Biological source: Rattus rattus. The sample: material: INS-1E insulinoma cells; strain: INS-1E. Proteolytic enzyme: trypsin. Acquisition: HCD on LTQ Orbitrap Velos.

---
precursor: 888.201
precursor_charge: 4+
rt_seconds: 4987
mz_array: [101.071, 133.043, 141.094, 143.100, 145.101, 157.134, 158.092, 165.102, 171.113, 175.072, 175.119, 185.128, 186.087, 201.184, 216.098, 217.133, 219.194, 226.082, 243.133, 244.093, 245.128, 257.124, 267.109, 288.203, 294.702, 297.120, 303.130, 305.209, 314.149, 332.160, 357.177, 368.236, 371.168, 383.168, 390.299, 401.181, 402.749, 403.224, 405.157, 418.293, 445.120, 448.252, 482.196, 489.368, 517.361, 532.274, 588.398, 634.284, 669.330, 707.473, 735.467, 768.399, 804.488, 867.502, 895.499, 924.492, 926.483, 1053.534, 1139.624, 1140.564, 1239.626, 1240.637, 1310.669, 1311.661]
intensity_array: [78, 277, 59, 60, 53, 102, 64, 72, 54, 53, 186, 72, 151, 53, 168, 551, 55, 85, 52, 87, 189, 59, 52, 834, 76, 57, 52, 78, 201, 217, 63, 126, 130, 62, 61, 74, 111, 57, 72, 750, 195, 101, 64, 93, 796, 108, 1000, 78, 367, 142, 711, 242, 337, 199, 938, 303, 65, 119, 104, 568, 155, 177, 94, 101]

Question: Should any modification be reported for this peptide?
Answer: Yes, an iTRAQ 8-plex tag on the N-terminus and carbamidomethylation on C5.

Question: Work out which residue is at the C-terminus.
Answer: Arginine, symbol R.

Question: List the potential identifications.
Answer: (+304.21)-LVAFC(+57.02)PFSSSQVALENANAVSEGVVHEDLR
Match confidence: almost certain
Not ruled out: nothing close

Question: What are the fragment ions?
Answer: b3 (588.398), b5 (895.499), y2 (288.203), b2 (517.361), b1 (418.293), b4 (735.467), y10 (1140.564), int PF-CO (217.133), y5 (669.330), y8 (924.492), imm(C(cam)) (133.043), y6 (768.399), int PFS (332.160), int PFS-H2O (314.149), a5 (867.502), int PF (245.128), y1 (175.119), y11 M+1 (1240.637), int SQ (216.098), y11 (1239.626), int NA (186.087), a4 (707.473), int NANA (371.168), y9 (1053.534), y4 (532.274), b7 (1139.624), int AL-CO (157.134), y12 M+1 (1311.661), y12 (1310.669), a2 (489.368), int EN (244.093), int EN-H2O (226.082), int PFSSSQ (634.284), cleaved tag (305.209), imm(Q) (101.071), int AL (185.128), int FC(+57.02)P (405.157), y1-NH3 (158.092), int LEN (357.177), a1 (390.299), int ANA (257.124), y3 (403.224), int VA (171.113), int SS (175.072), int SSQ (303.130), int HE (267.109), int LE (243.133)

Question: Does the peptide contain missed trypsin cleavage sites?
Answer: Count: 0.

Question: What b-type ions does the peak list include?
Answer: b1, b2, b3, b4, b5 and b7.